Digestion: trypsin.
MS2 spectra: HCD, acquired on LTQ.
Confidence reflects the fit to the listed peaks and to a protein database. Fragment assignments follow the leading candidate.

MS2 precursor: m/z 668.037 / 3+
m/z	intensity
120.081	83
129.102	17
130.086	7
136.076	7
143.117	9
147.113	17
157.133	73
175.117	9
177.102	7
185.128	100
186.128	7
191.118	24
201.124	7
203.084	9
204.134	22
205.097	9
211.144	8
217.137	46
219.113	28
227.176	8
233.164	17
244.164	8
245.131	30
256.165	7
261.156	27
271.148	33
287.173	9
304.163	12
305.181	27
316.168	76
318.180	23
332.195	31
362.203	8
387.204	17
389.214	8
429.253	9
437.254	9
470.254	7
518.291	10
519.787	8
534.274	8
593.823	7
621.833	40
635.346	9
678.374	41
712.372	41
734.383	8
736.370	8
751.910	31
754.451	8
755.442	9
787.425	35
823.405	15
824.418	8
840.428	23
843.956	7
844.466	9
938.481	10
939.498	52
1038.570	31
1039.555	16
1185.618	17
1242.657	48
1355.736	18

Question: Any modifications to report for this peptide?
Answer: Yes, namely carbamidomethylation on H13.

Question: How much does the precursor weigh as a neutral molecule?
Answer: Mass (neutral) 2001.089 Da, computed as (m/z − 1.00728) × 3.

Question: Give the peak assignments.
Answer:
y1+ 147.113
y2+ 204.134
y3+ 305.181
y5+ 518.291
y6+ 712.372
y7+ 840.428
y8+ 939.498
y8++ 470.254
y9+ 1038.570
y9++ 519.787
y11+ 1242.657
y11++ 621.833
y12+ 1355.736
y12++ 678.374
y13++ 751.910
y14++ 787.425
y15++ 843.956
b2+ 185.128
b3+ 316.168
b4+ 429.253
y1-H2O+ 129.102
y1-NH3+ 130.086
y3-H2O+ 287.173
y7-NH3+ 823.405
b13-NH3++ 734.383
a2+ 157.133
GF-CO internal 177.102
AF-CO internal 191.118
VT internal 201.124
AM internal 203.084
GF internal 205.097
ML-CO internal 217.137
AF internal 219.113
ML internal 245.131
GFV internal 304.163
FLG internal 318.180
LAF internal 332.195
AMLA internal 387.204
immonium F 120.081

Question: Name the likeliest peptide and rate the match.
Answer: {"LAMLAFLGFVVQH(cam)NVTGK": "90%"}

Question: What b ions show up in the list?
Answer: b2, b3 and b4.